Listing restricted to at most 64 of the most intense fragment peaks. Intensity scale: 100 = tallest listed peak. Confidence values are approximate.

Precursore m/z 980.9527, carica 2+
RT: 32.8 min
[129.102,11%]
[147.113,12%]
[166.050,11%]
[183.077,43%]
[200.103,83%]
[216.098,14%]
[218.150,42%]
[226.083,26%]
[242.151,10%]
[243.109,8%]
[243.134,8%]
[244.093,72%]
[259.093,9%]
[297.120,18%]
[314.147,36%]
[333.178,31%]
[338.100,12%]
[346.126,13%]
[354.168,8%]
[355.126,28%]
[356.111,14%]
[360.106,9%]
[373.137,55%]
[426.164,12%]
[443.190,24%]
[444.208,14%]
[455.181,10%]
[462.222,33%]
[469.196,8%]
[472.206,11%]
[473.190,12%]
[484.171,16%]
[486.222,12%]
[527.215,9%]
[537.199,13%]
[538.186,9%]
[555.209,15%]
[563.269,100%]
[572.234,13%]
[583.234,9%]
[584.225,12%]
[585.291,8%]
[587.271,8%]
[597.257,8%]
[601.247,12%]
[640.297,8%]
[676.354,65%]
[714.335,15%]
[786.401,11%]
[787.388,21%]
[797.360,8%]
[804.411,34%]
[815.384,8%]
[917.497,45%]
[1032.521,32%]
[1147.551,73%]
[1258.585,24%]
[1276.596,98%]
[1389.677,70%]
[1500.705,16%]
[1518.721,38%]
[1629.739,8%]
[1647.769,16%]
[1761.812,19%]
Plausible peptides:
* AQNEELEDDLQLTEDAK (prob. 99%)
Mods: none | Precursor error: -0.0 ppm | Explained intensity: 87% | Bond coverage: 15 of 16 | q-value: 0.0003 | Protein match: Myosin heavy chain, non-muscle (zip, Q99323) | Position in protein: 1630-1646 | Organism: Drosophila melanogaster
Ions assigned: 147.113: y1; 218.150: y2; 333.178: y3; 462.222: y4; 563.269: y5; 676.354: y6; 804.411: y7; 917.497: y8; 1032.521: y9; 1147.551: y10; 1276.596: y11; 1389.677: y12; 1518.721: y13; 1647.769: y14; 1761.812: y15; 200.103: b2; 314.147: b3; 443.190: b4; 572.234: b5; 129.102: y1-H2O; 444.208: y4-H2O; 786.401: y7-H2O; 787.388: y7-NH3; 1258.585: y11-H2O; 1500.705: y13-H2O; 1629.739: y14-H2O; 815.384: y14-H2O 2+; 183.077: b2-NH3; 297.120: b3-NH3; 426.164: b4-NH3; 555.209: b5-NH3; 216.098: internal-NE-CO; 226.083: internal-NE-H2O; 242.151: internal-LQ; 243.109: internal-QN; 243.134: internal-EL; 244.093: internal-NE; 259.093: internal-EE; 346.126: internal-TED; 355.126: internal-NEE-H2O; 360.106: internal-EDD; 373.137: internal-NEE; 472.206: internal-DDLQ; 473.190: internal-LEDD; 486.222: internal-NEEL

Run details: Source species: Drosophila melanogaster. Experimental condition: strain: Schneider 2 (S2) cells; material: cultured cells; medium: Sf-900II serum-free medium. The digestion used trypsin.